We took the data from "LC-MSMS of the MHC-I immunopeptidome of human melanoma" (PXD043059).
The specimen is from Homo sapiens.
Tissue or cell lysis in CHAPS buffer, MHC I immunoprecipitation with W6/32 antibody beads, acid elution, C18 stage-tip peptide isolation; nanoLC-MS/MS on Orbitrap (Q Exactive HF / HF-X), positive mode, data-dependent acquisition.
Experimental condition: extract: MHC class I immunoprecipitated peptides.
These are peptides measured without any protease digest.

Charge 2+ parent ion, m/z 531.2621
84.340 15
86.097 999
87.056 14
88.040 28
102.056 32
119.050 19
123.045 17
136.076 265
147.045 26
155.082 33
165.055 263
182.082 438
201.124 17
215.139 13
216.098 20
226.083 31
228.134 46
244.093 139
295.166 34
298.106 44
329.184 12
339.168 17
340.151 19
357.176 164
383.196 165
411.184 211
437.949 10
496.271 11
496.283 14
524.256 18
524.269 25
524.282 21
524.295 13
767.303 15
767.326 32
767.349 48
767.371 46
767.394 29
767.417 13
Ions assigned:
  86.097 imm L/I
  87.056 imm N
  88.040 imm D
  102.056 imm E
  136.076 imm Y
  155.082 a2+
  182.082 y1+
  216.098 int NE-CO
  226.083 int NE-H2O
  228.134 int IN
  244.093 int NE
  295.166 y2+
  298.106 b3+
  339.168 int INE-H2O
  357.176 int INE
  411.184 b4+
  524.269 b5+
  767.349 b7+
Candidate: [-17.0265]-QADLINELY, 99%
Formula: C48H72N10O17 | Share of listed intensity explained: 77% | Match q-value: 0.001 | Residues the ladder does not order: Q1-D3, N6-E7